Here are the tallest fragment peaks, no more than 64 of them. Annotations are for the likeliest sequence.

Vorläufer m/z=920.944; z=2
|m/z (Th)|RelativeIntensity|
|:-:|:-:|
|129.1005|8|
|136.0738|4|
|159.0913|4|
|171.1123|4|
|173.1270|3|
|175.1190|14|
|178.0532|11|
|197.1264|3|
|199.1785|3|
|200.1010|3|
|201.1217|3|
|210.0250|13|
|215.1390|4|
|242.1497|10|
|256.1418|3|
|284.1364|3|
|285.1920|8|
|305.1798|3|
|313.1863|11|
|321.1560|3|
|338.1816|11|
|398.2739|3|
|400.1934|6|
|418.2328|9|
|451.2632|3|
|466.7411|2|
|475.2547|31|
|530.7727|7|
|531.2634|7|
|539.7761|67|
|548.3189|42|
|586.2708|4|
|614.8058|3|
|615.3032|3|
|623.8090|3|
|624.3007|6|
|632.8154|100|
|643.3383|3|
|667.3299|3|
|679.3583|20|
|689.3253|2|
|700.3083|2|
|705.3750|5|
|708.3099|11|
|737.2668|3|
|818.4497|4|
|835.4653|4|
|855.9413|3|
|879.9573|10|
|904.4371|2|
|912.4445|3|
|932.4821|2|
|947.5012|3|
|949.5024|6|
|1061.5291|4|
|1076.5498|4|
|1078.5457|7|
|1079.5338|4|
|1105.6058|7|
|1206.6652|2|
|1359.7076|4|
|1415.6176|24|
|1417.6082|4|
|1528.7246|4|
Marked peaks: 175.1190 y1 +R, 338.1816 y2 +Y, 451.2632 y3 +L, 548.3189 y4 +P, 679.3583 y5 +M, 835.4653 y6 +R, 949.5024 y7 +N, 475.2547 y7^2, 1078.5457 y8 +E, 539.7761 y8^2, 632.8154 y9^2 +W, 1415.6176 y10 +C[+47.9847], 708.3099 y10^2, 171.1123 b2 +LG, 242.1497 b3 +A, 313.1863 b4 +A, 321.1560 y2-NH3, 932.4821 y7-NH3, 466.7411 y7-NH3^2, 530.7727 y8-H2O^2, 531.2634 y8-NH3^2, 623.8090 y9-H2O^2, 624.3007 y9-NH3^2, 285.1920 a4, 200.1010 int(GAA), 400.1934 int(ENR), 586.2708 int(WENR), 136.0738 Imm-Y, 159.0913 Imm-W
Peptide: LGAAIC[+47.9847]WENRMPLYR
P(correct): 45%
Also possible: IGAAIC[+47.9847]WENRMPLYR (confidence 45%)
I/L variants: identical fragment masses.
Precursor neutral mass: 1839.873 Da

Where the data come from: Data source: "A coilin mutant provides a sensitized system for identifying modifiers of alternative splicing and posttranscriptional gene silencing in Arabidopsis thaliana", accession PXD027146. The sample derives from Arabidopsis thaliana. Sample details: strain: Col-0; material: seedlings; time: 2 weeks old. Proteins were digested with trypsin. The instrument in this experiment was Q Exactive; ions were fragmented by HCD.